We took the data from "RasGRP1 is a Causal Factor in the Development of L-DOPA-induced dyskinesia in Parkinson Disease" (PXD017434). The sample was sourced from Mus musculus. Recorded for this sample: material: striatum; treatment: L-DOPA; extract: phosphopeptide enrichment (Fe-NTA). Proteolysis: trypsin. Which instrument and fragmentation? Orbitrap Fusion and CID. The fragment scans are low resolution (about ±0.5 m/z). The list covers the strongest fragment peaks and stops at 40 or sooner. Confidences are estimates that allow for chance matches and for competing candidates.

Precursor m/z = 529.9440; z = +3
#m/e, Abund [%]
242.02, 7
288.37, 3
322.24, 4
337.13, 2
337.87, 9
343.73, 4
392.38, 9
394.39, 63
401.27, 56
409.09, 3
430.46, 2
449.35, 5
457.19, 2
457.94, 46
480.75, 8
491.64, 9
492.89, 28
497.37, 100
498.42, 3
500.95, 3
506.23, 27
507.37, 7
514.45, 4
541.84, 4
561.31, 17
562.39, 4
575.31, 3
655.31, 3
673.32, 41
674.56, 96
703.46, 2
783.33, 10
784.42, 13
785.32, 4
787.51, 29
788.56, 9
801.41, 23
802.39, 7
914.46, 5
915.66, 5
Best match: (tmt)-VTMILQS(ph)PSFR
Chance of being right: 0.99
Molecular formula: C65[13C]4H116N16[15N]O21PS | Calculated monoisotopic mass: 1586.8095 Da | Precursor mass error: +0.4 ppm | Explained intensity: 91% | Cleavages seen: 7 of 10 | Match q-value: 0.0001 | Protein match: Beta-adducin (Add2, Q9QYB8) | Location: 54-64 | Taxon: Mus musculus
Peak assignments: 288.37: y5-H3PO4++, 322.24: y2+, 337.13: y5++, 392.38: y6-H2O++ or y3-NH3+, 394.39: b5++, 401.27: y6++, 430.46: b2+, 457.94: y7++, 492.89: b7-H3PO4++, 497.37: precursor-H3PO4+++, 506.23: y4+, 507.37: y4+ isotope, 514.45: y8++, 561.31: b3+, 562.39: b3+ isotope, 575.31: y5-H3PO4+, 655.31: y5-H2O+, 673.32: y5+, 674.56: b4+, 703.46: y6-H3PO4+, 783.33: y6-H2O+, 784.42: y6-NH3+, 785.32: y6-NH3+ isotope, 787.51: b5+, 788.56: b5+ isotope, 801.41: y6+, 802.39: y6+ isotope, 914.46: y7+, 915.66: b6+